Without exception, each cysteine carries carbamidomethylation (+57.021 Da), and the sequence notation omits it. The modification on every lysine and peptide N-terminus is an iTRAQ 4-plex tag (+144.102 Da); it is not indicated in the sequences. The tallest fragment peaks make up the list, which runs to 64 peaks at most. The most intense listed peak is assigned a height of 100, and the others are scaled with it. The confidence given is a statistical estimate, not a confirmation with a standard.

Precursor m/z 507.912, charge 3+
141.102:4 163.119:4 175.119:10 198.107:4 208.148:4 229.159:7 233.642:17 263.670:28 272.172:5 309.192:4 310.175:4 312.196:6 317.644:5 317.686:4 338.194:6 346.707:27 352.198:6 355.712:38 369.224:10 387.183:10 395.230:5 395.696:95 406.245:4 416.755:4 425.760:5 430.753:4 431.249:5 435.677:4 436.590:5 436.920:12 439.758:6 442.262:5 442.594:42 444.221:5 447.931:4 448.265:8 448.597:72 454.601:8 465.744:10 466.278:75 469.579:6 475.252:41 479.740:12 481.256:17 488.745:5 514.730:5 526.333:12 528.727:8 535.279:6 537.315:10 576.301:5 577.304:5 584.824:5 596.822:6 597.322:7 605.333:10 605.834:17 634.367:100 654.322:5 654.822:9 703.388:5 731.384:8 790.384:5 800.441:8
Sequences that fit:
* RRS(ph)PS(ph)PAPPPR [99%]
PTMs: phosphorylation on S3 and phosphorylation on S5
Formula: C56[13C]3H102N21[15N]O21P2
Calculated monoisotopic mass: 1520.7136 Da
Intensity explained: 54%
Bond coverage: 7 of 10
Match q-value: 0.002
Source protein: Serine/arginine repetitive matrix protein 1 (SRRM1, Q8IYB3)
Location: 558-568
Species: Homo sapiens
Order taken from the database: R1-R2, S3-S5
What each peak is:
141.102 4 unassigned
163.119 4 unassigned
175.119 10 y1
198.107 4 unassigned
208.148 4 unassigned
229.159 7 b2++
233.642 17 y4++
263.670 28 b3-H3PO4++
272.172 5 y2
309.192 4 unassigned
310.175 4 unassigned
312.196 6 b4-H3PO4++
317.644 5 unassigned
317.686 4 y6++
338.194 6 unassigned
346.707 27 unassigned
352.198 6 y3-NH3
355.712 38 unassigned
369.224 10 y3
387.183 10 unassigned
395.230 5 unassigned
395.696 95 b5-H3PO4++
406.245 4 unassigned
416.755 4 unassigned
425.760 5 unassigned
430.753 4 unassigned
431.249 5 unassigned
435.677 4 b5-H2O++
436.590 5 unassigned
436.920 12 unassigned
439.758 6 unassigned
442.262 5 unassigned
442.594 42 unassigned
444.221 5 b6-H3PO4++
447.931 4 unassigned
448.265 8 y4-H2O
448.597 72 unassigned
454.601 8 unassigned
465.744 10 unassigned
466.278 75 y4
469.579 6 unassigned
475.252 41 p-H3PO4+++
479.740 12 b7-H3PO4++
481.256 17 unassigned
488.745 5 unassigned
514.730 5 unassigned
526.333 12 b3-H3PO4
528.727 8 b7++
535.279 6 unassigned
537.315 10 y5
576.301 5 unassigned
577.304 5 unassigned
584.824 5 unassigned
596.822 6 unassigned
597.322 7 unassigned
605.333 10 unassigned
605.834 17 unassigned
634.367 100 y6
654.322 5 unassigned
654.822 9 unassigned
703.388 5 y7-H3PO4
731.384 8 unassigned
790.384 5 b5-H3PO4
800.441 8 y8-H3PO4

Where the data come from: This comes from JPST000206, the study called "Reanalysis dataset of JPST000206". Organism(s): Homo sapiens. Quantitative phosphoproteomics comparing a metastatic clone of the colorectal cancer cell line HCT116 with its non-metastatic parent clone. Experimental condition: strain: HCT116; material: cells; extract: IMAC phosphopeptide enrichment; itraq mix: metastatic clone (116, 117) and non-metastatic parent clone (114, 115). Digestion: trypsin. Acquired on LTQ Orbitrap Velos.